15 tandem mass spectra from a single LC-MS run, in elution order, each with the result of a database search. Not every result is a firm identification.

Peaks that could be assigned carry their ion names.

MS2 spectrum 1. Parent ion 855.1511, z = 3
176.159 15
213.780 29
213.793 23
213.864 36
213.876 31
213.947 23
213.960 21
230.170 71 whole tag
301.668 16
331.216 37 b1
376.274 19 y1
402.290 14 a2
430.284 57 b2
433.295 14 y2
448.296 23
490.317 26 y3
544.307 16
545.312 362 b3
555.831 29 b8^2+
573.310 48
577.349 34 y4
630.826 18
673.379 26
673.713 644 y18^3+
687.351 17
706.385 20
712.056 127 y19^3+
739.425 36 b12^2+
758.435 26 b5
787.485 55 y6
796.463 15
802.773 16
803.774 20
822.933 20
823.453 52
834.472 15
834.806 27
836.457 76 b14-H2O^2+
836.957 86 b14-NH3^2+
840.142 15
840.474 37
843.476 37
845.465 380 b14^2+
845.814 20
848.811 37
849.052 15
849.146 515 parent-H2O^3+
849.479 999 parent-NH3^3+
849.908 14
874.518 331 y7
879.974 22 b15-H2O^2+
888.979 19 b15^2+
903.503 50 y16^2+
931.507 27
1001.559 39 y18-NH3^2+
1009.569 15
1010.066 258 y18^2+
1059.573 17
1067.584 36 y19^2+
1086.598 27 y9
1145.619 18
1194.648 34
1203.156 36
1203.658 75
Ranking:
1) [TMT6plex]-TVN[Deamidated]GRPVRPVGNPDSPLSGGK[TMT6plex], 99%
Mass error: +1.2 ppm
Precursor neutral mass: 2562.431 Da

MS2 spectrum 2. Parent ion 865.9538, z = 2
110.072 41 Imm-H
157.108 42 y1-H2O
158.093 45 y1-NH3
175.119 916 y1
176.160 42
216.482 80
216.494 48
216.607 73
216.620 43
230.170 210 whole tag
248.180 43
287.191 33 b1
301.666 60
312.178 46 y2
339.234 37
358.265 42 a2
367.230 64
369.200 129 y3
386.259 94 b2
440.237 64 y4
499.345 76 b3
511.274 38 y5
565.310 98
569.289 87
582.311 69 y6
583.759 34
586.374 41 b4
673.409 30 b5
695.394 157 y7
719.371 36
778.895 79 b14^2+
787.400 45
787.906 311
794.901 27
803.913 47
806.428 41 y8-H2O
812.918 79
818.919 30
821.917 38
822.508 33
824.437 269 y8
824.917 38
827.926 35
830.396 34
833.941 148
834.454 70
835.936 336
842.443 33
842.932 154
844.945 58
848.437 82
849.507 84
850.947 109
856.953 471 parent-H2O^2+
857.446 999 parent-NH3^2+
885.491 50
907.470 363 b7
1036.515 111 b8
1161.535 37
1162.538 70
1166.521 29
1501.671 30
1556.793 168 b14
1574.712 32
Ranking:
1) [TMT6plex]-GVISSPDEIAAAGHR with a sodium ion in place of a proton (+21.982 Da) (unlocalised), 90%
Precursor neutral mass: 1729.893 Da

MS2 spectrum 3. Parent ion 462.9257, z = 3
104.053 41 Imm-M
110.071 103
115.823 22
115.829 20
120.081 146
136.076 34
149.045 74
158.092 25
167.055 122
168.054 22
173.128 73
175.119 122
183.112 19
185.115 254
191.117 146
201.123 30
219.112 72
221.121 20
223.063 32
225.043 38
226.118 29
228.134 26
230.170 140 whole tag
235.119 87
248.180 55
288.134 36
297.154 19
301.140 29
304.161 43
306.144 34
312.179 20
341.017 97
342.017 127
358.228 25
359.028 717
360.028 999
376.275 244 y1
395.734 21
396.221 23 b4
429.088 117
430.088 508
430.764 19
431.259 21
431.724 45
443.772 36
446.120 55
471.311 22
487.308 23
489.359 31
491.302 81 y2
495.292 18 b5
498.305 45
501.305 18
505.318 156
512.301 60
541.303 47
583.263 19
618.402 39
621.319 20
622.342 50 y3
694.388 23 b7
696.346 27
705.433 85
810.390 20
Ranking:
1) VPQAVQAAMDK[TMT6plex], 85%
2) something unlisted, 15%
Mass error: +0.9 ppm
Precursor neutral mass: 1385.755 Da

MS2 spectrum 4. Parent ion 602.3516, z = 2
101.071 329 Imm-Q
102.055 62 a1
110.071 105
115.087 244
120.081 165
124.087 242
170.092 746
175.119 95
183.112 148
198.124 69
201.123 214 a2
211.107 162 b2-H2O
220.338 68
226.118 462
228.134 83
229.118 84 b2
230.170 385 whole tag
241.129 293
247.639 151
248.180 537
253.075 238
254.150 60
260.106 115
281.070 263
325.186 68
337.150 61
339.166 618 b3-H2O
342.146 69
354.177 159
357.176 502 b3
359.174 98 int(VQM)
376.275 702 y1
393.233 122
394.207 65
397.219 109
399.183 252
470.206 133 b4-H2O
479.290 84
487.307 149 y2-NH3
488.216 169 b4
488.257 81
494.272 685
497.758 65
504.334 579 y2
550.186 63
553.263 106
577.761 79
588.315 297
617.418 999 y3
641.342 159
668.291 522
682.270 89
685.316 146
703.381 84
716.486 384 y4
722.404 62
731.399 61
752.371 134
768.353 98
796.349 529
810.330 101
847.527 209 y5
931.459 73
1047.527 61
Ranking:
1) EVQMVLQK[TMT6plex], 99%
Mass error: -0.8 ppm
Precursor neutral mass: 1202.689 Da

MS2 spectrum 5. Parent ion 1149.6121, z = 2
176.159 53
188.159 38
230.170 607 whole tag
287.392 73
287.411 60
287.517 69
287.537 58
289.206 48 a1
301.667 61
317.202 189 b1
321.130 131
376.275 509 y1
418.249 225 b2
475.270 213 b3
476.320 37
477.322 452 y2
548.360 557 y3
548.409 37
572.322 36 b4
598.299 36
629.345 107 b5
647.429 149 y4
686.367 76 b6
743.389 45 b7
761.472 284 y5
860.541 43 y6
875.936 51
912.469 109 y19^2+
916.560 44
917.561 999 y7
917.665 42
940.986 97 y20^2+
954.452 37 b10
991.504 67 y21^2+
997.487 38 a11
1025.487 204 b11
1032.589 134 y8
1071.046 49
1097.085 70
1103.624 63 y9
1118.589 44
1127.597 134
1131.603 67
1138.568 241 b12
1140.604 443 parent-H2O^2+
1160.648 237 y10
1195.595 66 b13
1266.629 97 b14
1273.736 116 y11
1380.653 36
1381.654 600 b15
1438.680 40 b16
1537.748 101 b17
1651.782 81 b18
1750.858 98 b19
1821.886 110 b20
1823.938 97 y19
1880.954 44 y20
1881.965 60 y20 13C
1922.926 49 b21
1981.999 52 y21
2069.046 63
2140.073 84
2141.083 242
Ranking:
1) [TMT6plex]-STGPGGGD[Dehydrated]GGALGADGVNVATK[TMT6plex], 85%
2) something unlisted, 15%
Mass error: +3.4 ppm
Precursor neutral mass: 2297.210 Da

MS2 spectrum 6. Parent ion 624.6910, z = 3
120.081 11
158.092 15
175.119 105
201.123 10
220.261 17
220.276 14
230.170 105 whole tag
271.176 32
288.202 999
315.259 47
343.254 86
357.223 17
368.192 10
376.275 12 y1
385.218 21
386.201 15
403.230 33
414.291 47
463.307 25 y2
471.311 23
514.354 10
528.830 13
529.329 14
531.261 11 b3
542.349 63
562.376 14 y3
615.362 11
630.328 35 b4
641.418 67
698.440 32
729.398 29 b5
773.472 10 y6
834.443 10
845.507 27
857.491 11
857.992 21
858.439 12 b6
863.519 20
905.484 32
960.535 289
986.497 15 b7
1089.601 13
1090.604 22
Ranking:
1) [TMT6plex]-DGEVVEQIT[Dehydrated]GAVSK[TMT6plex], 40%
2) something unlisted, 60%
Precursor neutral mass: 1871.051 Da

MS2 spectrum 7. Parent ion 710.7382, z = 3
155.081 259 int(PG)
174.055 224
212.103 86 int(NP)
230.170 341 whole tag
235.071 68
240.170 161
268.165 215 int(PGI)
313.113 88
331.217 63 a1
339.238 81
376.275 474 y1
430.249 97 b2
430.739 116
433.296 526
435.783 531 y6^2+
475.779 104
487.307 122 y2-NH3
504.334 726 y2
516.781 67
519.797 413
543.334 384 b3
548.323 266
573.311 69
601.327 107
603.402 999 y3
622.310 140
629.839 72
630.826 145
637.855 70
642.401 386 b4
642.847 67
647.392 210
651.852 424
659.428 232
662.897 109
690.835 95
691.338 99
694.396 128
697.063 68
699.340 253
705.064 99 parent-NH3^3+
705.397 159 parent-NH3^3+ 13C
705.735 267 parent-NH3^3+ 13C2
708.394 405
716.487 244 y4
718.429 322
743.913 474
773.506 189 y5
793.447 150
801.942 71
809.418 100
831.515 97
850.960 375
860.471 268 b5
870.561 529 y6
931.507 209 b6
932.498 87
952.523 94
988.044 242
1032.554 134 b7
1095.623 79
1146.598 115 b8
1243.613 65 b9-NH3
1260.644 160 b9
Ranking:
1) [TMT6plex]-EAIVW[Dioxidation]ATNNPGIVQK[TMT6plex], 90%
Mass error: +1.9 ppm
Precursor neutral mass: 2129.193 Da

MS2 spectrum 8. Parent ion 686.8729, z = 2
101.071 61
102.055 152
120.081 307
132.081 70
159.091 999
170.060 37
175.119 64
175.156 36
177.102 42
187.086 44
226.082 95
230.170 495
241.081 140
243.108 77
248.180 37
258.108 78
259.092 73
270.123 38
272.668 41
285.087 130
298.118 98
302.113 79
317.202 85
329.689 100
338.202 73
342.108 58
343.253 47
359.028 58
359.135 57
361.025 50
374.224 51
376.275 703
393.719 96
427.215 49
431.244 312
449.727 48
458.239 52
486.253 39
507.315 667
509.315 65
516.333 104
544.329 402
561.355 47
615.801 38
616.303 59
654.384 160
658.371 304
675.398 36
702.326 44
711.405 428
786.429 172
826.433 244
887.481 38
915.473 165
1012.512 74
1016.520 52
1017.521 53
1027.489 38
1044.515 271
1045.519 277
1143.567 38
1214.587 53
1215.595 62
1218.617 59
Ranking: no confident match
Precursor neutral mass: 1371.731 Da

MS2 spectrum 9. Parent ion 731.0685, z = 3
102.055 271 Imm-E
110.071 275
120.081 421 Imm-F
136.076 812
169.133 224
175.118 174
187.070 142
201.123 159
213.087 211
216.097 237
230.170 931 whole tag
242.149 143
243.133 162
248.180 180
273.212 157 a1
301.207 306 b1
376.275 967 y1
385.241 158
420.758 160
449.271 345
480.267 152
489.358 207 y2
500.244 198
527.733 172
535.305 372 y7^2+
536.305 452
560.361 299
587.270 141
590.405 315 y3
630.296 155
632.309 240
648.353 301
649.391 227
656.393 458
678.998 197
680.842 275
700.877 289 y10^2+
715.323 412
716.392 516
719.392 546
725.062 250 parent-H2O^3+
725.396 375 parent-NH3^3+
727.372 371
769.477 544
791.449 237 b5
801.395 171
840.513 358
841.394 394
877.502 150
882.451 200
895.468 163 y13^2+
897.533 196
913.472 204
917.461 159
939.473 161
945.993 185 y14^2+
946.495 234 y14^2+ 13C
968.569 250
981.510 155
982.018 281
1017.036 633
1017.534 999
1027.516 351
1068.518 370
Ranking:
1) [TMT6plex]-ATFLETTEVTQETLK[TMT6plex] and a sodium ion in place of a proton (+21.982 Da), position not fixed by the fragments, 90%
Precursor neutral mass: 2190.184 Da

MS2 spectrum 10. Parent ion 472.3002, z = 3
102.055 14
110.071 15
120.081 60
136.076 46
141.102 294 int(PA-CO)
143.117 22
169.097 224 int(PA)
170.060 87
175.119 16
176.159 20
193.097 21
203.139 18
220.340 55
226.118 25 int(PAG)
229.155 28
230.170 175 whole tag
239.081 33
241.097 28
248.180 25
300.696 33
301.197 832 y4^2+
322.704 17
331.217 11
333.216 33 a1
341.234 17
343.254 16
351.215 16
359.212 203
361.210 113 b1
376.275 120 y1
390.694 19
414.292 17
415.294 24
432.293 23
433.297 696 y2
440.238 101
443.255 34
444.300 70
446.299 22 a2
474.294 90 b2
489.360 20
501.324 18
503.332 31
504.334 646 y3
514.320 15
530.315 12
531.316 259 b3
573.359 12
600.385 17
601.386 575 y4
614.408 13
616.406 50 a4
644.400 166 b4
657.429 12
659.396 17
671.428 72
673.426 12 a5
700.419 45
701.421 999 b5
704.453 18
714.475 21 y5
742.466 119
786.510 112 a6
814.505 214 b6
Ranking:
1) [TMT6plex]-MLGLGLPAGK[TMT6plex], 99%
Mass error: +0.3 ppm
Precursor neutral mass: 1413.879 Da
Termini: one end was not made by the enzyme

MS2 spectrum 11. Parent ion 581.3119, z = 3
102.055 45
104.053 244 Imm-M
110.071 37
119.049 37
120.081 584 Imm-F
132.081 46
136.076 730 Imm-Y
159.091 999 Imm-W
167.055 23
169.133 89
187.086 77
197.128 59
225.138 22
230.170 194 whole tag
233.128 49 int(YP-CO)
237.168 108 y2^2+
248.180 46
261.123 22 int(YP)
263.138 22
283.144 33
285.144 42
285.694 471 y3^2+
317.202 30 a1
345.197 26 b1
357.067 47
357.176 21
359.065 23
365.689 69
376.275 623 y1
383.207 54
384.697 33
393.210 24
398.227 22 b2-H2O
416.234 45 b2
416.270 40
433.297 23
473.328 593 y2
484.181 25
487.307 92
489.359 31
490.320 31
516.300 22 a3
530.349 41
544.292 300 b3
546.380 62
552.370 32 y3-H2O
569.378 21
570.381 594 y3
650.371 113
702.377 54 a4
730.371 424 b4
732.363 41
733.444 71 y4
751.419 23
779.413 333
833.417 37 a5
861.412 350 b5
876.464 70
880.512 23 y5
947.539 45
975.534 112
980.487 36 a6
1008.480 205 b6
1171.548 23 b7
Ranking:
1) [TMT6plex]-DAQWMFYPPK[TMT6plex] as its M+1 isotope, 99%
Precursor neutral mass: 1740.914 Da (M+1 peak)

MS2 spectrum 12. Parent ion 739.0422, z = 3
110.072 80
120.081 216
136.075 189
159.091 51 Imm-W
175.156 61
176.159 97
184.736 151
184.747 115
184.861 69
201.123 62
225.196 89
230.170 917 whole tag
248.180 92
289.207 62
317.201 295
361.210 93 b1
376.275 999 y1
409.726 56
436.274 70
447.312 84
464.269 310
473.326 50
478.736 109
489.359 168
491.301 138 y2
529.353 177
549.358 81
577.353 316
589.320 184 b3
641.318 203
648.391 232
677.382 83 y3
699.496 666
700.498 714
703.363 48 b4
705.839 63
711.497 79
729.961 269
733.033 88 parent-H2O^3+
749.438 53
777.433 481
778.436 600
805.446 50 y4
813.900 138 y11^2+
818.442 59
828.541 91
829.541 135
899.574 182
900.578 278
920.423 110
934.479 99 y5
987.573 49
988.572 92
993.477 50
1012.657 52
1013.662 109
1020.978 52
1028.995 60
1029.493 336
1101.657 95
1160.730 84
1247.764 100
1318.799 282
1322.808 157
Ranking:
1) [TMT6plex]-MLDNLNLTDEQWDK[TMT6plex] plus a sodium ion in place of a proton (+21.982 Da), site not determined, 90%
Precursor neutral mass: 2214.105 Da

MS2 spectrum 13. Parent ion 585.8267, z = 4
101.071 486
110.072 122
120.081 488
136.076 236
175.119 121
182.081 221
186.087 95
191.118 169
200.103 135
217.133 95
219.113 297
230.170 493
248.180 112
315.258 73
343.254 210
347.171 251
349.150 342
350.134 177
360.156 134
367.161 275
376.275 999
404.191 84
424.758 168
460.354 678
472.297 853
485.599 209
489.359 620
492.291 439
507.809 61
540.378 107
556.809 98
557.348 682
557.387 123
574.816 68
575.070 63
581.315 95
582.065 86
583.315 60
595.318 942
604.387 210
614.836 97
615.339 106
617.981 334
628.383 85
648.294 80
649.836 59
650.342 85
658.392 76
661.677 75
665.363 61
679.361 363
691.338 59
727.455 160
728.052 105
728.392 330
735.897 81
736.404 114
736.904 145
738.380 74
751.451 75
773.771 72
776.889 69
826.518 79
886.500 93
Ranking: no confident match
Precursor neutral mass: 2339.278 Da

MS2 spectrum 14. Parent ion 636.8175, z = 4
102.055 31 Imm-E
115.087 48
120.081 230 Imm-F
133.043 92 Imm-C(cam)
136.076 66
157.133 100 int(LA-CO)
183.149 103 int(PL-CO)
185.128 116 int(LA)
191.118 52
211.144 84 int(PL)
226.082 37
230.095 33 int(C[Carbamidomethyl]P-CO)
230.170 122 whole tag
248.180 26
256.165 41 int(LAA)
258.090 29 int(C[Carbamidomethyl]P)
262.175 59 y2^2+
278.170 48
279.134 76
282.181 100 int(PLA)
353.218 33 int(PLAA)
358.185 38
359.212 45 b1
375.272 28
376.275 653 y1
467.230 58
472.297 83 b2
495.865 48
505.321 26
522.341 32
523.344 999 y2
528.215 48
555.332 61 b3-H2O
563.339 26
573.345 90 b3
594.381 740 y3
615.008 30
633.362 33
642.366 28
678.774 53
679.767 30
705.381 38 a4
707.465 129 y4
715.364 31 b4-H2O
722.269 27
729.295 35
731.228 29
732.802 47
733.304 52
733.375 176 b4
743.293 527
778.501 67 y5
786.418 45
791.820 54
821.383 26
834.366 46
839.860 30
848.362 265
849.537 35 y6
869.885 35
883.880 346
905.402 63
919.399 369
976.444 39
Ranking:
1) [TMT6plex]-EITC[Carbamidomethyl]PC[Carbamidomethyl]DDNEPLAALAFK[TMT6plex] plus a sodium ion in place of a proton (+21.982 Da), site not determined, 90%
Precursor neutral mass: 2543.241 Da

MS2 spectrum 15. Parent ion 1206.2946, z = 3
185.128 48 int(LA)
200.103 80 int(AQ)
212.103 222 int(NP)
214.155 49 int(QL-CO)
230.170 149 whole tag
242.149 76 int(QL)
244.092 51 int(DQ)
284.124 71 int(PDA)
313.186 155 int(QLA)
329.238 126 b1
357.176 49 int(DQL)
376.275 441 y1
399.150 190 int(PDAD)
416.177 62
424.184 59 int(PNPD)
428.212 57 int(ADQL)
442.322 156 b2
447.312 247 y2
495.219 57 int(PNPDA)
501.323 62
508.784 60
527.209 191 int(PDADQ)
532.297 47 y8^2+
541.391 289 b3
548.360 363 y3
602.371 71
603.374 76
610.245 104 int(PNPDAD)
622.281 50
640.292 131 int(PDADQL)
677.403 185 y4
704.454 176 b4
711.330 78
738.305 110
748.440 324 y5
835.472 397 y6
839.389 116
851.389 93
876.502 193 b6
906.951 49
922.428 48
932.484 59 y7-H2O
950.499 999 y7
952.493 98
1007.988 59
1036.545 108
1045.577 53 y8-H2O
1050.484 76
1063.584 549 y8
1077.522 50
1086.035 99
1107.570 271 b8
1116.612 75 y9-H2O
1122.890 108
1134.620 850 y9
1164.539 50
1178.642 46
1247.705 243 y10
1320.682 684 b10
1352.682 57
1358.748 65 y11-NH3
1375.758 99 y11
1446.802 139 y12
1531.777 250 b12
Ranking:
1) [TMT6plex]-VLVYGDC[Carbamidomethyl]AVNPNPDADQLAQIALN[Deamidated]SAETAK[TMT6plex], 99%
Mass error: +3.4 ppm
Precursor neutral mass: 3615.862 Da

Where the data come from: The sample was sourced from Oceanidesulfovibrio marinus. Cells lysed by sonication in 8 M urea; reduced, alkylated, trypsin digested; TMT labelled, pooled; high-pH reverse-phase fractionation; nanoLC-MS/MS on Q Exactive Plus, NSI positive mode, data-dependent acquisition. The sample: run type: fraction series; strain: CS1; material: cells. Proteins were digested with trypsin. The spectra come from Q Exactive Plus, and fragmentation was by HCD.